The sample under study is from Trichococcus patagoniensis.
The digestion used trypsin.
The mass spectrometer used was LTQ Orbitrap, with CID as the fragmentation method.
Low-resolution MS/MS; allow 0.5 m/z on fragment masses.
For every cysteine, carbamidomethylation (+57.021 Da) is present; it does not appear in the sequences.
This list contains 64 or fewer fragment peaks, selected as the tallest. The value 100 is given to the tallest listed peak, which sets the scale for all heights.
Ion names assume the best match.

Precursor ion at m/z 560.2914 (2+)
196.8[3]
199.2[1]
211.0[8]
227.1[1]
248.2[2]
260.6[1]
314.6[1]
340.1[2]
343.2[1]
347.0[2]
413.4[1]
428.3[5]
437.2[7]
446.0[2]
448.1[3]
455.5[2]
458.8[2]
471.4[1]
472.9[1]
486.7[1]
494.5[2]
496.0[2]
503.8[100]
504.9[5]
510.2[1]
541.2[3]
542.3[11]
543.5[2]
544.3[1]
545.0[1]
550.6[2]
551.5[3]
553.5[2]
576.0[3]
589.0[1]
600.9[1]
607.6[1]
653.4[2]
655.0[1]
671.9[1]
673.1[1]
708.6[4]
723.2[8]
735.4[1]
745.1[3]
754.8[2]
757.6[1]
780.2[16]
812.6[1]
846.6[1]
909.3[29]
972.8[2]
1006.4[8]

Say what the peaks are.
y3 347.0
y4 448.1
y5 576.0
y6 723.2
y7 780.2
y8 909.3
y9 1006.4
y9 2+ 503.8
b2 211.0
b3 340.1

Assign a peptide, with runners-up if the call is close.
1. LPEGFQTAEK	0.99